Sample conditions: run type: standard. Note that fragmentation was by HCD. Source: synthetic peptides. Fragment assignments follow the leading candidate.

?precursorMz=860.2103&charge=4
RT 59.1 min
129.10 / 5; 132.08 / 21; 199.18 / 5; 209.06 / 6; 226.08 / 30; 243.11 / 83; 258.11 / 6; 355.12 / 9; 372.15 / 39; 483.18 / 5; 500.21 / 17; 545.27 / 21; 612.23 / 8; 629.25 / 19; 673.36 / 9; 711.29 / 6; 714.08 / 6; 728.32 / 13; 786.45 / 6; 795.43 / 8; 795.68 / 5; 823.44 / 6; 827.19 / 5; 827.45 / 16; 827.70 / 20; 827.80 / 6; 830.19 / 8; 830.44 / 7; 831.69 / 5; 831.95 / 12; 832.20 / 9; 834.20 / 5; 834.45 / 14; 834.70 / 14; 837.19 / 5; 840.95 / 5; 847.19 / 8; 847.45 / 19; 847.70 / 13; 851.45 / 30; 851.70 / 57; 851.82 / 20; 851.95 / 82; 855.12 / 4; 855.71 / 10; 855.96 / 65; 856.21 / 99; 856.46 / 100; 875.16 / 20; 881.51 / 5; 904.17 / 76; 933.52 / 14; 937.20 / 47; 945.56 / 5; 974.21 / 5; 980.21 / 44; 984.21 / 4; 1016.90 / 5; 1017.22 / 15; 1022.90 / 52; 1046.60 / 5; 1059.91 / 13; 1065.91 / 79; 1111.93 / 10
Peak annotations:
* 545.27 = y5
* 673.36 = y6
* 786.45 = y7
* 933.52 = y8
* 1046.60 = y9
* 827.80 = y21+++
* 875.16 = y23+++
* 904.17 = y24+++
* 937.20 = y25+++
* 980.21 = y26+++
* 1022.90 = y27+++
* 1065.91 = y28+++
* 831.69 = y29++++
* 243.11 = b2
* 372.15 = b3
* 500.21 = b4
* 629.25 = b5
* 728.32 = b6
* 226.08 = b2-NH3
* 355.12 = b3-NH3
* 483.18 = b4-NH3
* 612.23 = b5-NH3
* 711.29 = b6-NH3
* 855.71 = precursor-H2O++++
* 855.96 = precursor-NH3++++
* 258.11 = int. QE
* 831.95 = y29++++ isotope
* 832.20 = y29++++ 2nd isotope
* 856.21 = precursor-NH3++++ isotope
* 856.46 = precursor-NH3++++ 2nd isotope
Suggested sequence: NQEQEVSAANVEHLKNVLLQFIFLKPGSER (highly likely, 90%)
Modifications: none | Calculated mass: 3436.8103 Da